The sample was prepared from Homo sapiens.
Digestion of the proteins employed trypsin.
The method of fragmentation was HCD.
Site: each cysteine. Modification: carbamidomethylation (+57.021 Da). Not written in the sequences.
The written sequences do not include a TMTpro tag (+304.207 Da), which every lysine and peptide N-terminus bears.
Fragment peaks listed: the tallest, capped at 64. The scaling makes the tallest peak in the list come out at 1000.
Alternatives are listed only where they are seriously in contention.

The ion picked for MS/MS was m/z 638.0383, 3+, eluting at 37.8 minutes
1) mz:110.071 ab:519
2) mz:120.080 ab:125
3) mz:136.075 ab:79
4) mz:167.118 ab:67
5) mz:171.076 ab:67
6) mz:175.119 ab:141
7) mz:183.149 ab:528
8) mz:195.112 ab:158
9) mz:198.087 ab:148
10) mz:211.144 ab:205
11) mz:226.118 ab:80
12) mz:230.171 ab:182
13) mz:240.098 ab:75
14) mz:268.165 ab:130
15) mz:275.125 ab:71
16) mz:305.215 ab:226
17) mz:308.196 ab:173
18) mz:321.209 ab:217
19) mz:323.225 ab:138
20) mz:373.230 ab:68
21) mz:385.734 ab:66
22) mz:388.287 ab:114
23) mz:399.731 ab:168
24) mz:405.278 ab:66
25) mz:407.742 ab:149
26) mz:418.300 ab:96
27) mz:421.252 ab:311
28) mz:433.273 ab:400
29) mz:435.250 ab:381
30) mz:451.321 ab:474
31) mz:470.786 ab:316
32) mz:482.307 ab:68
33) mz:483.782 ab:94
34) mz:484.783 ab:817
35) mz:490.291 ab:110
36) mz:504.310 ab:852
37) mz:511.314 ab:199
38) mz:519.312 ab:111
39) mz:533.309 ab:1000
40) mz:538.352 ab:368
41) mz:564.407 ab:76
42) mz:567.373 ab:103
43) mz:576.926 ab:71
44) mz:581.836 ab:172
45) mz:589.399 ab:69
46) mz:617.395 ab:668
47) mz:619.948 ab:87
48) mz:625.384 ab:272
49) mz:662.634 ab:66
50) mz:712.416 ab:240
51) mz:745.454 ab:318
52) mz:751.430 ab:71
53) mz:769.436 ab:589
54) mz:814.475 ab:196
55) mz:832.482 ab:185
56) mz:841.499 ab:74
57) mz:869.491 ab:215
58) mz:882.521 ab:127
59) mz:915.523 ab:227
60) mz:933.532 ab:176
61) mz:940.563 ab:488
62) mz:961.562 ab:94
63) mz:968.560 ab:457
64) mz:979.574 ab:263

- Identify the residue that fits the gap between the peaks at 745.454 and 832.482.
  Delta = 87.028; match: serine (S) (residue mass 87.032).

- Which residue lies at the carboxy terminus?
  Lysine [K].

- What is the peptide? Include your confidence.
  QALQSTPLGSSSK
Assignment confidence: confident, 99%

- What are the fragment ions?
  268.165,internal-PLG
305.215,cleaved tag
405.278,a(1)
433.273,b(1)
451.321,y(1)
490.291,y(7)++
504.310,b(2)
538.352,y(2)
589.399,a(3)
617.395,b(3)
625.384,y(3)
712.416,y(4)
745.454,b(4)
751.430,y(5)-H2O
769.436,y(5)
814.475,b(5)-H2O
832.482,b(5)
882.521,y(6)
915.523,b(6)-H2O
933.532,b(6)
961.562,y(7)-H2O
979.574,y(7)

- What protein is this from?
  Protein transport protein Sec16A (SEC16A, O15027), residues 60 to 72.

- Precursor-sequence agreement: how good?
  The calculated value is m/z 638.0380, and the resulting error is +0.4 ppm.